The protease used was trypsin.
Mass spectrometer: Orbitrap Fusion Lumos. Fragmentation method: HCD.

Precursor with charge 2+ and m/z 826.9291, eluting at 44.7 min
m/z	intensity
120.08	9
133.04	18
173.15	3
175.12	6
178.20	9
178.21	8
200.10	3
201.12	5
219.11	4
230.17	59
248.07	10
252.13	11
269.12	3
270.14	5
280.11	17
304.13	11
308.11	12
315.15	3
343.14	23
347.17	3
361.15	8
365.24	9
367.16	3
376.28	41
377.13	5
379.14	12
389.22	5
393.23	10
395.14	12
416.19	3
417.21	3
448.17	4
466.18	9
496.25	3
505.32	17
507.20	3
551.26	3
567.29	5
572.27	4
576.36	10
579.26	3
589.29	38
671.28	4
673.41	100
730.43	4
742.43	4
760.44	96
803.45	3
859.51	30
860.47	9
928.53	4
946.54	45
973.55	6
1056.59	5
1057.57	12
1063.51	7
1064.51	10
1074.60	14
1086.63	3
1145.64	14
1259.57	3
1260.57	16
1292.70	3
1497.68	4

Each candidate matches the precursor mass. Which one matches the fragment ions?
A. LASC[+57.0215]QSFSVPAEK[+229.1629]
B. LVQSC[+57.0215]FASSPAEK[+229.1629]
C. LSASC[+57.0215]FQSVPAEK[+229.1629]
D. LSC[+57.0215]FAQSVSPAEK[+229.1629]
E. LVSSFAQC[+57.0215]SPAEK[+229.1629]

Final answer: D, LSC[+57.0215]FAQSVSPAEK[+229.1629]. Count the b and y ions that match: 5 for A, 5 for B, 6 for C, 13 for D and 5 for E.

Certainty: near certain, 99%
Assignments: 376.28 is y_1 +K[+229.1629]; 505.32 is y_2 +E; 576.36 is y_3 +A; 673.41 is y_4 +P; 760.44 is y_5 +S; 859.51 is y_6 +V; 946.54 is y_7 +S; 1074.60 is y_8 +Q; 1145.64 is y_9 +A; 1292.70 is y_10 +F; 201.12 is b_2 +LS; 361.15 is b_3 +C[+57.0215]; 579.26 is b_5 +FA; 742.43 is y_5-H2O; 928.53 is y_7-H2O; 1056.59 is y_8-H2O; 1057.57 is y_8-NH3; 343.14 is b_3-H2O; 1259.57 is b_12-H2O; 551.26 is a_5; 200.10 is AQ internal; 219.11 is FA internal; 248.07 is SC[+57.0215] internal; 280.11 is C[+57.0215]F-CO internal; 308.11 is C[+57.0215]F internal; 347.17 is FAQ internal; 377.13 is SC[+57.0215]F-H2O internal; 379.14 is C[+57.0215]FA internal; 395.14 is SC[+57.0215]F internal; 466.18 is SC[+57.0215]FA internal; 507.20 is C[+57.0215]FAQ internal; 120.08 is imm F; 133.04 is imm C(cam); 230.17 is cleaved tag